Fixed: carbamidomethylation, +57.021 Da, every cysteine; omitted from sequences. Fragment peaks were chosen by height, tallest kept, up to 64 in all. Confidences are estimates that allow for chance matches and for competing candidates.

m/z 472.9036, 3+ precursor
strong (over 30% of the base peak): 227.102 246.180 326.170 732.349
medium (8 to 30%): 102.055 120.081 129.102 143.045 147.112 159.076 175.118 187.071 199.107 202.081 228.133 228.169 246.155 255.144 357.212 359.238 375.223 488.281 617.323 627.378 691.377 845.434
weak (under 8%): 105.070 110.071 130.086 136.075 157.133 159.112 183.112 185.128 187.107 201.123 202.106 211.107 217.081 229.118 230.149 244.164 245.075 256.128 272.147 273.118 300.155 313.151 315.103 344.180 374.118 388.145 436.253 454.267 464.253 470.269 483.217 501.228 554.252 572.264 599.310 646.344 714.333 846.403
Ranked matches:
* DAINSALDEELAR, probability 0.99
PTMs: none
Calculated mass: 1415.6892 Da
Precursor error: -0.2 ppm
Intensity explained: 29%
Bonds covered: 10 of 12
From protein: Pyruvate dehydrogenase E1 component subunit beta, mitochondrial (pdhB, Q86HX0)
Residues: 33-45
Organism: Dictyostelium discoideum
Observed mass: 1415.689 Da
Order not fixed by the main ion series: D1-A2, N4-S5
Ion assignments: y1 175.118, y2 246.155, y3 359.238, y4 488.281, y5 617.323, y6 732.349, y7 845.434, b2 187.071, b3 300.155, b5 501.228, b6 572.264, y4-H2O 470.269, y5-H2O 599.310, y6-H2O 714.333, b5-H2O 483.217, b6-H2O 554.252, a2 159.076, internal-NSA 273.118, internal-DEE 374.118, imm E 102.055

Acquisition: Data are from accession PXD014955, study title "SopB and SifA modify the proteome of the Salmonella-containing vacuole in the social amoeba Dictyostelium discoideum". The study's record names Dictyostelium discoideum and Salmonella enterica subsp. enterica serovar Typhimurium str. 14028S. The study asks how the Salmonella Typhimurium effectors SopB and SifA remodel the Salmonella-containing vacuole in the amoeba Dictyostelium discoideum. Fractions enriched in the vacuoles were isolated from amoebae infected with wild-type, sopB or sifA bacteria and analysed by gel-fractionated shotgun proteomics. Conditions of this sample: fraction: gel slice 7. Digestion enzyme: trypsin. Measured on Q Exactive (HCD).